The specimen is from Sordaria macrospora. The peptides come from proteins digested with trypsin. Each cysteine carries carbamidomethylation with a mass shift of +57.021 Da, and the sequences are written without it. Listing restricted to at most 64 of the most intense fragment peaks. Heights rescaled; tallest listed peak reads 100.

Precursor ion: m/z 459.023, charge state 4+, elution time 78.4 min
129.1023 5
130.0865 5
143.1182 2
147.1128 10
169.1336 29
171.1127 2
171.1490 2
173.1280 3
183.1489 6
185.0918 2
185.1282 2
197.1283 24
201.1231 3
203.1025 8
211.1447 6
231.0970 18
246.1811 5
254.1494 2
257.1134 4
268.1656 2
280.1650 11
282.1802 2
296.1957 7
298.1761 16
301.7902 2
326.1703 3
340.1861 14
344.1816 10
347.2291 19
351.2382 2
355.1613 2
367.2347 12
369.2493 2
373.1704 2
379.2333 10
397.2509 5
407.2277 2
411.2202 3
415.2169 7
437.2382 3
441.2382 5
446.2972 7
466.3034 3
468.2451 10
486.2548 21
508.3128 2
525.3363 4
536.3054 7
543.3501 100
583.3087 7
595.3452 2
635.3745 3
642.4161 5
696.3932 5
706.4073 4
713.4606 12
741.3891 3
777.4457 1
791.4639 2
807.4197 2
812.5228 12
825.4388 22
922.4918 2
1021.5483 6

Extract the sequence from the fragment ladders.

The neutral mass of the precursor (m/z 459.023, 4+) is 1832.063 Da.

y series, read from the C-terminus, beginning at water plus a proton (19.018):
y1 147.1128: +128.0950 = K
y2 246.1811: +99.0683 = V
y3 347.2291: +101.0480 = T
y4 446.2972: +99.0681 = V
y5 543.3501: +97.0529 = P
y6 642.4161: +99.0660 = V
y7 713.4606: +71.0445 = A
y8 812.5228: +99.0622 = V
The gap from the last y ion to the whole peptide (MH+) is 1020.55, which corresponds to a gap, left open

Reading from the N-terminal end, the b series starts at a proton (1.007):
b2 231.0970: +230.0897 = a gap, perhaps E + T, or M + V
b3 344.1816: +113.0846 = L/I
b4 415.2169: +71.0353 = A
b5 486.2548: +71.0379 = A
b6 583.3087: +97.0539 = P
b7 696.3932: +113.0845 = L/I
b8 825.4388: +129.0456 = E
b9 922.4918: +97.0530 = P
b10 1021.5483: +99.0565 = V

These singly charged ions give only part of the sequence: [230.0897]LAAPLEPVVAVPVTVK. Mass does not tell L from I, so L stands for either.

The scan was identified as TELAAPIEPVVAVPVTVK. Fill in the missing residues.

TE weighs 230.090, for the gap of 230.0897.
The peptide's calculated mass is 1832.066 Da.

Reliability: 99%
Assignments:
- y1, 147.1128
- y2, 246.1811
- y3, 347.2291
- y4, 446.2972
- y5, 543.3501
- y6, 642.4161
- y7, 713.4606
- y8, 812.5228
- b2, 231.0970
- b3, 344.1816
- b4, 415.2169
- b5, 486.2548
- b6, 583.3087
- b7, 696.3932
- b8, 825.4388
- b9, 922.4918
- b10, 1021.5483
- y1-H2O, 129.1023
- y1-NH3, 130.0865
- y5-H2O, 525.3363
- b3-H2O, 326.1703
- b5-H2O, 468.2451
- b8-H2O, 807.4197
- a2, 203.1025
- internal VA-CO, 143.1182
- internal PV-CO, 169.1336
- internal VA, 171.1127
- internal VT-CO, 173.1280
- internal PI-CO, 183.1489
- internal LA, 185.1282
- internal PV, 197.1283
- internal VT, 201.1231
- internal PI, 211.1447
- internal AVP, 268.1656
- internal PVT-H2O, 280.1650
- internal API, 282.1802
- internal PVV, 296.1957
- internal PVT, 298.1761
- internal PIE, 340.1861
- internal PVVA, 367.2347
- internal VVAV, 369.2493
- internal PIEP, 437.2382
- internal PVVAV, 466.3034
- internal PIEPV, 536.3054
- internal PIEPVV, 635.3745